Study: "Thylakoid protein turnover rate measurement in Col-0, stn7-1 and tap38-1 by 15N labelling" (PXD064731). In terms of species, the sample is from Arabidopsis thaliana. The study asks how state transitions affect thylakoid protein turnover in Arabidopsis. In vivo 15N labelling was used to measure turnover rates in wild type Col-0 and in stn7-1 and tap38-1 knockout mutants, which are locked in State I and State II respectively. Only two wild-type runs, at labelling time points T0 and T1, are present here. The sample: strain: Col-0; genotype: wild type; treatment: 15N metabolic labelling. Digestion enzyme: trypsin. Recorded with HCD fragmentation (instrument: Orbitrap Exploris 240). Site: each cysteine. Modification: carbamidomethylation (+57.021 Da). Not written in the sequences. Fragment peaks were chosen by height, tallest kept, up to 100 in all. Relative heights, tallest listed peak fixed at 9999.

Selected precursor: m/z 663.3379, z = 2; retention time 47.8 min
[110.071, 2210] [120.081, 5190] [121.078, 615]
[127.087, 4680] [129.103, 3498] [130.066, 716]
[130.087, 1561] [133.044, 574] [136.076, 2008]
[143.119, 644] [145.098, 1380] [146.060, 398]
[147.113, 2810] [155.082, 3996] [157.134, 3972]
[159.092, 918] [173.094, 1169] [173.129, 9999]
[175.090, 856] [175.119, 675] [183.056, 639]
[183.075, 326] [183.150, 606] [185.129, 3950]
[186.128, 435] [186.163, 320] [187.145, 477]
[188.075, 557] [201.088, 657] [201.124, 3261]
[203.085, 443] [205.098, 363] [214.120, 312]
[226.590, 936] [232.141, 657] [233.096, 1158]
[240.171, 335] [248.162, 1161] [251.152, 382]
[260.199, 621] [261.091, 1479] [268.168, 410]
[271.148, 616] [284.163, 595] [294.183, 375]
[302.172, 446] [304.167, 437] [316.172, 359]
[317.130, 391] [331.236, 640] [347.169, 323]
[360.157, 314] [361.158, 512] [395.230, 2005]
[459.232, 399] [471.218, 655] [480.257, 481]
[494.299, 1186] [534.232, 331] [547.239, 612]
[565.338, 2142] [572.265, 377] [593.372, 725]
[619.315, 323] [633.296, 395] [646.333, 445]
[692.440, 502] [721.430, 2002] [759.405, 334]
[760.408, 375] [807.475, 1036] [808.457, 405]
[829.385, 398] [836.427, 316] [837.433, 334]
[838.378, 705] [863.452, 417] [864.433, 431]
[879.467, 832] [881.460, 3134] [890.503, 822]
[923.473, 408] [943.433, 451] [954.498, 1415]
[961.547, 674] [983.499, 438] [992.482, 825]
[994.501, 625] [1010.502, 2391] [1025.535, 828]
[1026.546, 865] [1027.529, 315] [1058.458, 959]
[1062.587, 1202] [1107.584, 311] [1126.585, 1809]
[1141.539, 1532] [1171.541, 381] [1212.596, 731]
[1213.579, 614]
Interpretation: LAMECGVGIFTK
Confidence: 99%
Modifications: only the fixed ones; Monoisotopic mass: 1324.6519 Da; Error: +7.0 ppm; Matched intensity: 35%; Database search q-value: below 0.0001; Neutral mass: 1324.661 Da; Stretches of unproven order: G6-V7, G8-I9
Assigned peaks: 147.11 y1; 248.16 y2; 395.23 y3; 565.34 y5; 721.43 y7; 881.46 y8; 1010.50 y9; 1141.54 y10; 1212.60 y11; 185.13 b2; 316.17 b3; 129.10 y1-18; 130.09 y1-17; 863.45 y8-18; 864.43 y8-17; 992.48 y9-18; 157.13 a2; 214.12 int(GVG); 317.13 int(CGV); 120.08 immonium F; 133.04 immonium C(cam)
Another precursor seems to contribute: TVTAM(+15.99)DVVYALK, 2+, precursor 663.85. Ions: 201.12 b2; 260.20 y2; 302.17 b3; 331.24 y3; 494.30 y4; 593.37 y5; 692.44 y6; 954.50 y8; 1025.54 y9; 1126.59 y10